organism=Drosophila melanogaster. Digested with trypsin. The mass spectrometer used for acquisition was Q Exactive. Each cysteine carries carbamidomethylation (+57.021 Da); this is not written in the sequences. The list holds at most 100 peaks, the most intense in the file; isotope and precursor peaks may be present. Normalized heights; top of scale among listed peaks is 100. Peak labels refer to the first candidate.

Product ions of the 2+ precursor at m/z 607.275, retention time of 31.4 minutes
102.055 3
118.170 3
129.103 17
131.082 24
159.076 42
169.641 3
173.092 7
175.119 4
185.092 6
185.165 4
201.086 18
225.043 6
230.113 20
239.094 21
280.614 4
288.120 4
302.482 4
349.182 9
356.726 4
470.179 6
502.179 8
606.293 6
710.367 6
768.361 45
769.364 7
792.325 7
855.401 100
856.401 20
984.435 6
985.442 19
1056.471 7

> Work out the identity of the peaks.
y1 175.119, y3 349.182, y7 768.361, y8 855.401, y9 984.435, b2 159.076, b3 230.113, a2 131.082, int AE-28 173.092, int AE 201.086, int AES 288.120, E immonium 102.055, y7 iso1 769.364, y8 iso1 856.401

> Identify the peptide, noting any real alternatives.
SAAESGTNFSSR [0.99]